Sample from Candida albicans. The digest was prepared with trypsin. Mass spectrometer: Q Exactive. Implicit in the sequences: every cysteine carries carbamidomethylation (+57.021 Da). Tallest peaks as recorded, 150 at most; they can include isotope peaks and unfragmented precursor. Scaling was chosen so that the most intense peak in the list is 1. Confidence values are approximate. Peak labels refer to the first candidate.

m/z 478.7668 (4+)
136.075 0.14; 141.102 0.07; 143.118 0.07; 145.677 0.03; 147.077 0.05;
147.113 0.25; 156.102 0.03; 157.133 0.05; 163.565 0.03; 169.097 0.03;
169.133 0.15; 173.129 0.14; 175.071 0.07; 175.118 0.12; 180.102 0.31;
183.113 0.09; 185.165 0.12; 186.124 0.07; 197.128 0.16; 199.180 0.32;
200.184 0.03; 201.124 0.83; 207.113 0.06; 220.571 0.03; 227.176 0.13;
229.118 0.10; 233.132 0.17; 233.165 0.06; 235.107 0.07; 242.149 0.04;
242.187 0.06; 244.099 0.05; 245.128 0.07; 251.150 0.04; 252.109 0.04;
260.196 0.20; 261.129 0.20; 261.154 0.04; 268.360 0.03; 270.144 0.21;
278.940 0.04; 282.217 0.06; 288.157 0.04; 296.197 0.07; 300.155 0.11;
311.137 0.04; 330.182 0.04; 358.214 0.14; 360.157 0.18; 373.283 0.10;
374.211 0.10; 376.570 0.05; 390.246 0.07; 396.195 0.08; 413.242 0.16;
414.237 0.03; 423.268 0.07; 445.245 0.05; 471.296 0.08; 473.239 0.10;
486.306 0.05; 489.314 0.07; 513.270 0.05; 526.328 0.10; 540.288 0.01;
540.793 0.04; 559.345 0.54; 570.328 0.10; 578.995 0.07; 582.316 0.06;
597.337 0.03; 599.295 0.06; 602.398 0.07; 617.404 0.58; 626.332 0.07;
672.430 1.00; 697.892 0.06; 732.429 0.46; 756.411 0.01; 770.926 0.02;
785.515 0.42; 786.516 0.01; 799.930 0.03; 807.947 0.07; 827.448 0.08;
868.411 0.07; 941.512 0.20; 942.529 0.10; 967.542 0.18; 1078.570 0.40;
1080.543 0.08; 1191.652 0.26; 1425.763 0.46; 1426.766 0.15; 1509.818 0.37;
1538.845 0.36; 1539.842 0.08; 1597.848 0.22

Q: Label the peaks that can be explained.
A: imm(Y) 136.075, y1 147.113, b2-CH4SO 197.128, a2 233.132, y2-H2O 242.187, y2 260.196, b2 261.129, b3 374.211, y6++ 414.237, y4 570.328, y7 941.512, y8 1078.570, y9 1191.652, y11 1425.763, y11 isotope 1426.766, y12 1538.845, y12 isotope 1539.842

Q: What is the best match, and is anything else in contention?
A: IM[+15.9949]IISFLHNKEFYIK (confidence 99%)